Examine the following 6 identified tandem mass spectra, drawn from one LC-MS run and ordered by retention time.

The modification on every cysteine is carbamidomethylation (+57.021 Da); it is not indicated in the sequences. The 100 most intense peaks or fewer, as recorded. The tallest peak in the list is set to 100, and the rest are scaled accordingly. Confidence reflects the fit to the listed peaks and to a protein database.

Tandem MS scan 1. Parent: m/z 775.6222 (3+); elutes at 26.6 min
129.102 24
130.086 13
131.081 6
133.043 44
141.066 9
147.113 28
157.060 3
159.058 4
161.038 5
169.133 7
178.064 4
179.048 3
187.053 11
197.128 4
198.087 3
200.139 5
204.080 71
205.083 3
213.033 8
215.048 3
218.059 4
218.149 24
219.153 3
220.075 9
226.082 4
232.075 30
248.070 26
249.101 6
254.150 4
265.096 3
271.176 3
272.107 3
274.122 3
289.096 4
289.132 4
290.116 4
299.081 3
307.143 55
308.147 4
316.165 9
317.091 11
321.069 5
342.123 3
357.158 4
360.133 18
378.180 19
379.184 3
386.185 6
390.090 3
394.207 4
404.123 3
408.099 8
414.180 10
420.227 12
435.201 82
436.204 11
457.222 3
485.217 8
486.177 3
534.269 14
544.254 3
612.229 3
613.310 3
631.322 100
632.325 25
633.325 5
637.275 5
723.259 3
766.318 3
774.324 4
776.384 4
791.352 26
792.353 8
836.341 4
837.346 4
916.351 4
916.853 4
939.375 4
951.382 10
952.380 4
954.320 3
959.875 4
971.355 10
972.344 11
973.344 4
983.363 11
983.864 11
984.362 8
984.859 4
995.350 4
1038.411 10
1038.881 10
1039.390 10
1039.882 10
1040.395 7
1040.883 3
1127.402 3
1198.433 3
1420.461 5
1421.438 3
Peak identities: 147.113 (y1 +K), 218.149 (y2 +A), 378.180 (y3 +C), 435.201 (y4 +G), 534.269 (y5 +V), 631.322 (y6 +P), 316.165 (y6++), 791.352 (y7 +C), 951.382 (y8 +C), 1038.411 (y9 +S), 1127.402 (b8), 129.102 (y1-H2O), 130.086 (y1-NH3), 200.139 (y2-H2O), 254.150 (int. PVG), 289.096 (int. GCA), 357.158 (int. CPV), 390.090 (int. CCS-H2O), 408.099 (int. CCS), 414.180 (int. CPVG), 485.217 (int. PVGCA), 133.043 (immonium C(cam)), 219.153 (y2 isotope), 379.184 (y3 isotope), 436.204 (y4 isotope), 632.325 (y6 isotope), 633.325 (y6 2nd isotope), 792.353 (y7 isotope), 952.380 (y8 isotope)
Candidate: (+42.01)-CTSCKKCCCSCCPVGCAK
Confidence in the match: probable
Competing matches: none close
Protein's organism: Homo sapiens
Neutral mass: 2323.845 Da

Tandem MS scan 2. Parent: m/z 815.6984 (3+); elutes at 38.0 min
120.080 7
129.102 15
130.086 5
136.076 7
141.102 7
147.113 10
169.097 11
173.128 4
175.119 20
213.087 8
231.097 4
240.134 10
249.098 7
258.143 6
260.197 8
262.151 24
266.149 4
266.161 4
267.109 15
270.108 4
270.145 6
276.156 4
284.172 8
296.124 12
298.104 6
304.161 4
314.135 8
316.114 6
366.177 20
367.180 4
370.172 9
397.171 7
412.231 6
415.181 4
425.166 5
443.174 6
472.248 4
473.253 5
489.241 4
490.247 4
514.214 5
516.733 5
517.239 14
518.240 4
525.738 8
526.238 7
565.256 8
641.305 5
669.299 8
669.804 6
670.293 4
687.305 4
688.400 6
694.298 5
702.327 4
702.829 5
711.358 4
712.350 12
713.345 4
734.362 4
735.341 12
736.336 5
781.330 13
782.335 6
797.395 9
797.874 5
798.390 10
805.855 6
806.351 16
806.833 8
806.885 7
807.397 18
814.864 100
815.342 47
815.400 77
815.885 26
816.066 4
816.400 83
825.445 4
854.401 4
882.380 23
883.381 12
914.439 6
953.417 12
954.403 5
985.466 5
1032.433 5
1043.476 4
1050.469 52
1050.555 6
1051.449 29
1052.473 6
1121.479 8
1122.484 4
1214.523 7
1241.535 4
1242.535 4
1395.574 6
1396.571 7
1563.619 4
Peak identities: 175.119 (y1 +R), 262.151 (y2 +S), 565.256 (y5 +TSN(+0.98)), 694.298 (y6 +E), 781.330 (y7 +S), 882.380 (y8 +T), 953.417 (y9 +A), 1050.469 (y10 +P), 525.738 (y10++), 267.109 (b2 +EH), 366.177 (b3 +V), 735.341 (b7), 516.733 (y10-H2O++), 249.098 (b2-H2O), 240.134 (int. APA), 270.145 (int. PAT), 296.124 (int. PDT-H2O), 314.135 (int. PDT), 370.172 (int. PSGQ), 443.174 (int. PDTE), 514.214 (int. PDTEA), 517.239 (int. PSGQF), 120.080 (immonium F), 367.180 (b3 isotope), 518.240 (int. PSGQF isotope), 526.238 (y10++ isotope), 782.335 (y7 isotope), 883.381 (y8 isotope)
Candidate: EHVPSGQFPDTEAPATSETSN(+0.98)SR
Confidence in the match: secure
Competing matches: none close
Protein's organism: Homo sapiens
Neutral mass: 2444.073 Da

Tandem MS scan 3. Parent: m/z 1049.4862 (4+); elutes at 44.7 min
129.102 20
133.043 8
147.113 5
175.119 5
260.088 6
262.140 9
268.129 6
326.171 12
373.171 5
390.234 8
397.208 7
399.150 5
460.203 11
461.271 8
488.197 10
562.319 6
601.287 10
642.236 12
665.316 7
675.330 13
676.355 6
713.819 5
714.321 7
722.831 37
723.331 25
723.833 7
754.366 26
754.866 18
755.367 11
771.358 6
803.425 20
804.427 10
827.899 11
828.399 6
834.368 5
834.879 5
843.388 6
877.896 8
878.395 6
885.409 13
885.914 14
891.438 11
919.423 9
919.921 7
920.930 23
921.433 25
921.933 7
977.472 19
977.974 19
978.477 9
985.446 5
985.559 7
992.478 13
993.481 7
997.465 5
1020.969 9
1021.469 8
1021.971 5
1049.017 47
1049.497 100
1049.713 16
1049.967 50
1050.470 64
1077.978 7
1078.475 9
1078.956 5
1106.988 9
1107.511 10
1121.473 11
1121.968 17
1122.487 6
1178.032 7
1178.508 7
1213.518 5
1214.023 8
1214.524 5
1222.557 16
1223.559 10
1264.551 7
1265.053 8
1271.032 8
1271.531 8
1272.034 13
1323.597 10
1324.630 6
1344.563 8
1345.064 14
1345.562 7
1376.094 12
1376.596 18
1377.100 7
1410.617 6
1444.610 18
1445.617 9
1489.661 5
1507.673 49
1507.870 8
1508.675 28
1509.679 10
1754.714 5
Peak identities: 147.113 (y1 +K), 262.140 (y2 +D), 390.234 (y3 +K), 461.271 (y4 +A), 562.319 (y5 +T), 676.355 (y6 +N), 891.438 (y8 +SQ), 754.366 (y14++), 834.368 (y15++ +C), 877.896 (y16++ +S), 1077.978 (y20++), 1178.032 (y22++ +LS), 460.203 (b4), 675.330 (b6 +SK), 803.425 (b7 +K), 601.287 (b11++), 665.316 (b12++ +Q), 722.831 (b13++ +D), 771.358 (b14++ +P), 827.899 (b15++ +I), 885.409 (b16++ +D), 920.930 (b17++ +A), 977.472 (b18++ +L), 843.388 (b24+++), 129.102 (y1-H2O), 713.819 (b13-H2O++), 714.321 (b13-NH3++), 260.088 (int. SGD), 326.171 (int. DPI), 373.171 (int. LSGD), 397.208 (int. PIDA), 399.150 (int. PADD), 642.236 (int. PADDQD), 133.043 (immonium C(cam)), 723.331 (b13++ isotope), 723.833 (b13++ 2nd isotope), 754.866 (y14++ isotope), 755.367 (y14++ 2nd isotope), 804.427 (b7 isotope), 828.399 (b15++ isotope), 878.395 (y16++ isotope), 885.914 (b16++ isotope), 921.433 (b17++ isotope), 921.933 (b17++ 2nd isotope), 977.974 (b18++ isotope), 978.477 (b18++ 2nd isotope), 1078.475 (y20++ isotope)
Candidate: KSEDSKKPADDQDPIDALSGDLDSCPSTTETSQNTAKDK
Confidence in the match: secure
Competing matches: none close
Protein's organism: Homo sapiens
Neutral mass: 4193.916 Da

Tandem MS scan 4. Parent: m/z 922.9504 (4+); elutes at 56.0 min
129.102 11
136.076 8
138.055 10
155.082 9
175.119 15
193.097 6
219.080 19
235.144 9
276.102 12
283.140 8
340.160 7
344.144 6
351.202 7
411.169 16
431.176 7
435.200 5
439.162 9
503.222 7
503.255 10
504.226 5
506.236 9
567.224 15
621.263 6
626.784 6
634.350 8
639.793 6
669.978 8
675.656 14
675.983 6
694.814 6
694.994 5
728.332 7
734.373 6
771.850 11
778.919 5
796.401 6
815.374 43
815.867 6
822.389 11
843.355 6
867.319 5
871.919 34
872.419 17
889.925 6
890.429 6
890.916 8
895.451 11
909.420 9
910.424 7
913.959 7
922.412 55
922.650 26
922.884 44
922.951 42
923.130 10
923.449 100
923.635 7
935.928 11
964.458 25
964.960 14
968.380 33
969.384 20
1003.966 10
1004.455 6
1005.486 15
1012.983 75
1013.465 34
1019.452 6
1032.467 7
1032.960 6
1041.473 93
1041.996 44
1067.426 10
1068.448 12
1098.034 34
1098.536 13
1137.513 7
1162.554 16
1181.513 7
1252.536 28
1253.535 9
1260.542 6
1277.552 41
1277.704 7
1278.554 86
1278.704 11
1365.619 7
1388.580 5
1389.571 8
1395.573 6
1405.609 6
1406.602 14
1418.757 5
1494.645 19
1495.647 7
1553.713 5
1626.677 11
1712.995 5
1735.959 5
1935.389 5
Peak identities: 175.119 (y1 +R), 503.255 (y8++), 728.332 (y12++), 771.850 (y13++ +S), 815.374 (y14++ +S), 871.919 (y15++ +L), 935.928 (y16++ +Q), 964.458 (y17++ +G), 1012.983 (y18++ +P), 675.656 (y18+++), 1041.473 (y19++ +G), 1098.034 (y20++ +I), 1162.554 (y21++ +E), 890.916 (y32++++), 822.389 (b7), 909.420 (b8 +S), 626.784 (b11++ +LDD), 1003.966 (y18-H2O++), 1004.455 (y18-NH3++), 1005.486 (b9-NH3), 283.140 (int. PGQ), 340.160 (int. GPGQ), 344.144 (int. LDD), 431.176 (int. SLDD), 136.076 (immonium Y), 872.419 (y15++ isotope), 910.424 (b8 isotope), 964.960 (y17++ isotope), 1098.536 (y20++ isotope)
Candidate: KISENSYSLDDLEIGPGQLSSSTFDSEKNESRR
Confidence in the match: probable
Competing matches: none close
Protein's organism: Homo sapiens
Neutral mass: 3687.772 Da
Likely also present: AM(+15.99)GYQPLVTMDDAMER (2+, m/z 922.41): 219.080 (b2), 276.102 (b3), 435.200 (y3), 439.162 (b4), 506.236 (y4), 567.224 (b5), 621.263 (y5), 968.380 (y8)

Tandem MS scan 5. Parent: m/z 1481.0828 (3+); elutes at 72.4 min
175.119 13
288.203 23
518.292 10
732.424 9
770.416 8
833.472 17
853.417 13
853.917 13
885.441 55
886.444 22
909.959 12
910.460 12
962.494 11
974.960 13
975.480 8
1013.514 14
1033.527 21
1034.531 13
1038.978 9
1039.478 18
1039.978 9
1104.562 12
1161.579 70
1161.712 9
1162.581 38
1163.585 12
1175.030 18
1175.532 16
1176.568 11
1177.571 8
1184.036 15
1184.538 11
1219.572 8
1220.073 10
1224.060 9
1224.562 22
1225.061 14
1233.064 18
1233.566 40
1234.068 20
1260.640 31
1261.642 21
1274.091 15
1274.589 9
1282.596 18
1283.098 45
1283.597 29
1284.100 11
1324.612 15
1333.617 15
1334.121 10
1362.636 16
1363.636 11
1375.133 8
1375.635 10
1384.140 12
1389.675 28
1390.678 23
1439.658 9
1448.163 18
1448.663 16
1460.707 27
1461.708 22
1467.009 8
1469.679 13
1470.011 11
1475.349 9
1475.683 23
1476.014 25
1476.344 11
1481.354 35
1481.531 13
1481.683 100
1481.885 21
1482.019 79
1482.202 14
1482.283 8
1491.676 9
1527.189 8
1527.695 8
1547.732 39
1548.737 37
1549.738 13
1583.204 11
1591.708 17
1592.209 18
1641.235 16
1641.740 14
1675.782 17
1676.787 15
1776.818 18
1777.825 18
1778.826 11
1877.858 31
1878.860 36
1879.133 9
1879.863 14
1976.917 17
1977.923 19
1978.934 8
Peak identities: 175.119 (y1 +R), 288.203 (y2 +L), 518.292 (y4 +TE), 732.424 (y6 +TL), 833.472 (y7 +T), 770.416 (b6), 885.441 (b7 +D), 853.417 (b13++), 909.959 (b14++ +I), 853.917 (b13++ isotope), 886.444 (b7 isotope), 910.460 (b14++ isotope)
Candidate: KNREELDKYWSQQIEESTTVVTTQSAEVGAAETTLTELR
Confidence in the match: probable
Competing matches: none close
Protein's organism: Homo sapiens
Neutral mass: 4440.227 Da

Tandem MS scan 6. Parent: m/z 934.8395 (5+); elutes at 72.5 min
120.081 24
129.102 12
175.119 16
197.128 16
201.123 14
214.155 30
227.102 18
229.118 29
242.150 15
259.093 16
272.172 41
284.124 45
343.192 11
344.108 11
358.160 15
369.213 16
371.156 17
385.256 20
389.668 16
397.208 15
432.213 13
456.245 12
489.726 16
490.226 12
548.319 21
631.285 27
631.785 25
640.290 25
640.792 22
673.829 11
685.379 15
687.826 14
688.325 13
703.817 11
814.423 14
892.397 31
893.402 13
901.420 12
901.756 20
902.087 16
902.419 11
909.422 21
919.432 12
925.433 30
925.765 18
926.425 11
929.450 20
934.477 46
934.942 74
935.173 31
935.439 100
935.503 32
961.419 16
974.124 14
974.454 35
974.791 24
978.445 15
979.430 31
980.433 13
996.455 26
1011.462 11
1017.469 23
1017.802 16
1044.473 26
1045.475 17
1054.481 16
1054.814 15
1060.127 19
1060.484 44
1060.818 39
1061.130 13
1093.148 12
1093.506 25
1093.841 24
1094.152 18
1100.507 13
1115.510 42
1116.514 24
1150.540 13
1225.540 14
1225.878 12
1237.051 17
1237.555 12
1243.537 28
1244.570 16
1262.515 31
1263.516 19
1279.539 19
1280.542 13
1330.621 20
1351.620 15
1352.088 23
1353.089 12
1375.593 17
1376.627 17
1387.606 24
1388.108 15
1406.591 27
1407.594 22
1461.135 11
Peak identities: 175.119 (y1 +R), 272.172 (y2 +P), 385.256 (y3 +I), 548.319 (y4 +Y), 685.379 (y5 +H), 343.192 (y5++), 814.423 (y6 +E), 929.450 (y7 +D), 1044.473 (y8 +D), 1115.510 (y9 +A), 703.817 (y11++ +YQ), 1351.620 (y22++), 901.420 (y22+++), 974.124 (y24+++ +FA), 242.150 (b2 +QL), 909.422 (b8), 996.455 (b9 +S), 1093.506 (b10 +P), 640.290 (b12++ +EG), 389.668 (b7-H2O++), 892.397 (b8-NH3), 978.445 (b9-H2O), 979.430 (b9-NH3), 489.726 (b9-H2O++), 631.285 (b12-H2O++), 687.826 (b13-H2O++), 214.155 (a2), 201.123 (int. IS), 227.102 (int. PE), 229.118 (int. VE), 259.093 (int. EE), 284.124 (int. PEG), 358.160 (int. VEE), 371.156 (int. SPEG), 397.208 (int. PEGI), 120.081 (immonium F), 490.226 (b9-H2O++ isotope), 631.785 (b12-H2O++ isotope), 640.792 (b12++ isotope), 688.325 (b13-H2O++ isotope), 893.402 (b8-NH3 isotope), 901.756 (y22+++ isotope), 902.087 (y22+++ 2nd isotope), 902.419 (y22+++ 3rd isotope), 974.454 (y24+++ isotope), 974.791 (y24+++ 2nd isotope), 980.433 (b9-NH3 isotope), 1045.475 (y8 isotope), 1116.514 (y9 isotope)
Candidate: QLCAEHGISPEGIVEEFATEGTDRKDVFFYQADDEHYIPR with an M+1 precursor
Confidence in the match: probable
Competing matches: none close
Neutral mass: 4669.161 Da (M+1 peak)

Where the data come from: The sample was taken from Homo sapiens. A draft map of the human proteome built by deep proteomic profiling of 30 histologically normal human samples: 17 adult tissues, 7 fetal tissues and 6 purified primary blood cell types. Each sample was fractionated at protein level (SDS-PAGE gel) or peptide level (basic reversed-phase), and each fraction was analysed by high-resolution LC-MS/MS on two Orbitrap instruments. Proteins were digested with trypsin. Fragmentation was carried out by HCD.